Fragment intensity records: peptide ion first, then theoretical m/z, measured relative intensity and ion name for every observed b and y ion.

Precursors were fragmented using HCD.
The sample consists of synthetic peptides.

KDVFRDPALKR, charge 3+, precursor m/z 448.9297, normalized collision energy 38
175.119 530 y1
244.129 25 b2
292.698 123 y5++
303.214 74 y2
416.298 136 y3
428.262 25 y7++
487.335 160 y4
490.266 25 b4
501.796 111 y8++
551.330 419 y9++
584.388 999 y5
608.844 752 y10++
699.415 99 y6
761.394 62 b6
1042.568 111 b9

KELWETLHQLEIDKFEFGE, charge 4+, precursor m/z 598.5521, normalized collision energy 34
148.060 999 y1
205.082 519 y2
258.145 70 b2
352.150 70 y3
371.229 110 b3
519.274 150 b8++
557.308 70 b4
583.304 400 b9++
637.672 20 b15+++
639.846 200 b10++
680.686 80 b16+++
686.351 50 b5
704.367 420 b11++
729.709 30 b17+++
748.716 30 b18+++
756.356 40 y6
760.909 110 b12++
787.398 30 b6
818.422 240 b13++
871.383 90 y7
882.470 50 b14++
900.483 70 b7
956.004 10 b15++
984.467 30 y8
1020.525 20 b16++
1037.542 80 b8
1165.600 20 b9
1278.684 10 b10

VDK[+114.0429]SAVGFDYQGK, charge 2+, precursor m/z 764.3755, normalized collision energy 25
147.113 30 y1
204.134 170 y2
215.103 20 b2
332.193 70 y3
457.241 310 b3
495.256 150 y4
544.273 110 b4
610.283 150 y5
615.310 230 b5
657.328 519 y11++
714.378 410 b6
714.841 250 y12++
757.352 140 y6
771.400 40 b7
814.373 999 y7
913.441 450 y8
918.468 60 b8
984.479 380 y9
1033.495 60 b9
1071.510 619 y10
1196.558 40 b10
1313.648 20 y11
1324.617 80 b11
1381.638 20 b12
1428.675 20 y12

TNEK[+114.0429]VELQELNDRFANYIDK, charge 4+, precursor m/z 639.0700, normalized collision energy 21
147.113 100 y1
216.098 230 b2
345.140 60 b3
464.740 170 b7++
528.770 100 b8++
542.602 70 y13+++
571.285 90 y9++
580.297 170 y14+++
587.278 110 b4
628.307 230 y10++
652.330 40 y5
684.849 480 y11++
686.347 130 b5
723.367 60 y6
737.046 270 y17+++
749.370 999 y12++
780.061 220 y18+++
813.400 869 y13++
815.389 260 b6
818.075 140 y19+++
869.942 400 y14++
870.436 949 y7
928.473 90 b7
934.463 210 y15++
983.997 60 y16++

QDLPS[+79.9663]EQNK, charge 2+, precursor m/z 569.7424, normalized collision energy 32
147.113 280 y1
244.093 689 b2
261.156 180 y2
357.177 350 b3
389.214 90 y3
391.658 999 y6++
782.308 140 y6

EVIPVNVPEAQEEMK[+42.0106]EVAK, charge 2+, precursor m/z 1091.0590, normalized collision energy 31
147.113 20 y1
218.150 30 y2
229.118 240 b2
317.218 20 y3
342.202 20 b3
446.261 20 y4
616.366 80 y5
652.366 20 b6
715.845 140 y12++
747.407 80 y6
751.435 40 b7
876.450 50 y7
920.461 80 y16++
1005.492 70 y8
1133.551 20 y9
1204.588 80 y10
1333.630 20 y11
1430.683 999 y12
1529.752 90 y13
1643.795 50 y14
1839.916 60 y16

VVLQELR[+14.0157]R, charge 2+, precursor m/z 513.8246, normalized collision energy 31
175.119 949 y1
199.144 999 b2
312.228 60 b3
358.214 70 y5++
414.756 899 y6++
458.320 180 y3
464.290 380 y7++
569.329 60 b5
587.362 140 y4
715.421 200 y5
828.505 320 y6
852.530 380 b7